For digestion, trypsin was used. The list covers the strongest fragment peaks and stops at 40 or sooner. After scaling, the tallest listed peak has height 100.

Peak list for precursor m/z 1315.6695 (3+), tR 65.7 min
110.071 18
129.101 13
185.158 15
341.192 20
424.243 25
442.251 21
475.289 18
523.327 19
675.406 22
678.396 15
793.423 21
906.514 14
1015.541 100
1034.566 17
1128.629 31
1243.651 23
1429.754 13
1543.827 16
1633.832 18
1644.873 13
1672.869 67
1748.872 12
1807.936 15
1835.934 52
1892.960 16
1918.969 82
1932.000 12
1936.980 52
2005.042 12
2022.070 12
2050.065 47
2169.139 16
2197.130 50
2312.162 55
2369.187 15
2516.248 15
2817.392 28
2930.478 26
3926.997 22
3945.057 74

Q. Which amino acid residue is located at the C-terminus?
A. Lysine (K)

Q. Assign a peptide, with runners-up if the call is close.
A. LVQTVHDLQGTITHEYTLFN[+0.9840]GFSVDLPQDTVNTLK
Match probability: 0.98
Alternative assignments: none close

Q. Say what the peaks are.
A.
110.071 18 H immonium
129.101 13 unassigned
185.158 15 unassigned
341.192 20 unassigned
424.243 25 unassigned
442.251 21 unassigned
475.289 18 y4
523.327 19 b5-H2O
675.406 22 y6
678.396 15 b6
793.423 21 b7
906.514 14 b8
1015.541 100 y9
1034.566 17 b9
1128.629 31 y10
1243.651 23 y11
1429.754 13 y13
1543.827 16 b14
1633.832 18 unassigned
1644.873 13 a15
1672.869 67 b15
1748.872 12 y16
1807.936 15 a16
1835.934 52 b16
1892.960 16 unassigned
1918.969 82 b17-H2O
1932.000 12 unassigned
1936.980 52 b17
2005.042 12 unassigned
2022.070 12 a18
2050.065 47 b18
2169.139 16 a19
2197.130 50 b19
2312.162 55 b20
2369.187 15 b21
2516.248 15 b22
2817.392 28 b25
2930.478 26 b26
3926.997 22 unassigned
3945.057 74 unassigned